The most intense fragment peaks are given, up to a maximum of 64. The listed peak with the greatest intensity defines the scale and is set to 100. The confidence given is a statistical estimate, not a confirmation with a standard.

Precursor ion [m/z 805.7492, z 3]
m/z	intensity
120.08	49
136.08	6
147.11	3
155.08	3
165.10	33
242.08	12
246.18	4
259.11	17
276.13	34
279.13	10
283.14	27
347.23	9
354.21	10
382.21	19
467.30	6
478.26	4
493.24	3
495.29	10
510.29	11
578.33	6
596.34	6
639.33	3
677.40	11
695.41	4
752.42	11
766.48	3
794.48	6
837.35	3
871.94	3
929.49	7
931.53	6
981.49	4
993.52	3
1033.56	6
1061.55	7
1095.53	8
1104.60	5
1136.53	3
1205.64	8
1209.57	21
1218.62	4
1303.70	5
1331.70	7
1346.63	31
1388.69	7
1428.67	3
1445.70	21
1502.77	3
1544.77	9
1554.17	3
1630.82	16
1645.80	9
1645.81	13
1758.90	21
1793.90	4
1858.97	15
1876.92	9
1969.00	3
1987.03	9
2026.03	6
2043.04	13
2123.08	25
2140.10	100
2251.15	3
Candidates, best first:
- FQPGQVLTVVHNNNDLEYTVK (99%)
PTMs: none
Mass error: +1.1 ppm
Explained intensity: 68%
From protein: Ribosome maturation factor RimM (rimM, P66655)
Protein positions: 31-51
Species: Staphylococcus aureus
Neutral mass: 2414.226 Da
Peak identities:
2140.10  y19
120.08  F immonium
276.13  b2
1346.63  y11
283.14  QPG internal
2123.08  y19-NH3
1445.70  y12
1758.90  y15
1209.57  y10
382.21  PGQV internal
259.11  b2-NH3
1645.81  y14
2043.04  y18
752.42  y6
510.29  y4
495.29  PGQVL internal
347.23  y3
1544.77  y13
1095.53  y9
1061.55  y19-H2O(2+)
929.49  y16(2+)
136.08  Y immonium
596.34  PGQVLT internal
2026.03  y18-NH3
981.49  y8
246.18  y2
155.08  PG internal
639.33  y5
147.11  y1
1428.67  y12-NH3
1969.00  y17-NH3
993.52  y17(2+)

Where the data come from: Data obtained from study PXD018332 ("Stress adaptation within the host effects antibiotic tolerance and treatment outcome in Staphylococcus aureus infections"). Organism: Staphylococcus aureus. Conditions of this sample: extract: insoluble protein fraction, trypsin digest. Protein cleavage by trypsin. Instrument = Q Exactive.